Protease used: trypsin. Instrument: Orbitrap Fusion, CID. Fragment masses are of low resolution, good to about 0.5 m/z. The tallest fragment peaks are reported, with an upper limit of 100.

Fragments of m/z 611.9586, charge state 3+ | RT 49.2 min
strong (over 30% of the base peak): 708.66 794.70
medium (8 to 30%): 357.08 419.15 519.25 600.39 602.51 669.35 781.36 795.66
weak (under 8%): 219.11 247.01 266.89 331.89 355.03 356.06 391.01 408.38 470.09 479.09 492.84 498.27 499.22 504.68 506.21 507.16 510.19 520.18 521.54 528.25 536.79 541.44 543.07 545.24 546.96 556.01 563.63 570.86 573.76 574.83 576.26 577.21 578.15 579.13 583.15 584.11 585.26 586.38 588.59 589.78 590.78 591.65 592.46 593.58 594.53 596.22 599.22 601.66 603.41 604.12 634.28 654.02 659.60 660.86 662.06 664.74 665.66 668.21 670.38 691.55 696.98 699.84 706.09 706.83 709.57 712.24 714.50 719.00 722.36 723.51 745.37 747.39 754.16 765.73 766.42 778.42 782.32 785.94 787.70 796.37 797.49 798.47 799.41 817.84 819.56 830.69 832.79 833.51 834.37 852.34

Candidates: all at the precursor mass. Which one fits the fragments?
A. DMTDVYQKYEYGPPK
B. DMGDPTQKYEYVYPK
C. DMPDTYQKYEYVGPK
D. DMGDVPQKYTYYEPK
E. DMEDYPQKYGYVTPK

B, namely DMGDPTQKYEYVYPK. How many b and y ions does each candidate match? 5 for A, 15 for B, 7 for C, 6 for D and 9 for E.

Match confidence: 99%
What each peak is:
y4 506.21
y5 669.35
y6 798.47
y11++ 708.66
y13++ 794.70
b2 247.01
b4 419.15
b7 745.37
y6-NH3 781.36
y9-H2O++ 600.39
y5 isotope 670.38
y6-NH3 isotope 782.32